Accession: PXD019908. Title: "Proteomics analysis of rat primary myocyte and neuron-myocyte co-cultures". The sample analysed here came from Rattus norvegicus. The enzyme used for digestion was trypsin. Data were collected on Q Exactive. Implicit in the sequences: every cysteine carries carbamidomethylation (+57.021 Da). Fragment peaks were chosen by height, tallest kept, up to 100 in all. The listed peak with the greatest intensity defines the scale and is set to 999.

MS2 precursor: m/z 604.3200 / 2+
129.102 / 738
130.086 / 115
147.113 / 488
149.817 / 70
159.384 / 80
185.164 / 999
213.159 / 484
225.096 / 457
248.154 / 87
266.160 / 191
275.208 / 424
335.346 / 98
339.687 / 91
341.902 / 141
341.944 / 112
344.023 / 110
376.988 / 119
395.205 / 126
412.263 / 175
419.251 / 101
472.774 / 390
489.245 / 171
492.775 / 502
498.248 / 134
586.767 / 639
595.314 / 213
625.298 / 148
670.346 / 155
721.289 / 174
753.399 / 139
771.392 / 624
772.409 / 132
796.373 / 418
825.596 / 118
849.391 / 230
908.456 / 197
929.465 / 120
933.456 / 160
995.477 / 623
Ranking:
#1 VLSHTEEHKK | 90%
Molecular formula: C52H86N16O17; Mass error: -8.5 ppm; Bond coverage: 7 of 9; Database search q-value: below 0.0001; Order not shown by the fragments: V1-L2
Identified fragments: a2 (185.164) | y1-H2O (129.102) | y6 (771.392) | y8 (995.477) | y1 (147.113) | b2 (213.159) | int. SH (225.096) | y2 (275.208) | b7 (796.373) | precursor-H2O^2+ (595.314) | y7 (908.456) | int. HK (266.160) | y3 (412.263) | y8-H2O^2+ (489.245) | b8 (933.456) | y5 (670.346) | y6-H2O (753.399) | y8^2+ (498.248) | int. EHK (395.205) | y1-NH3 (130.086)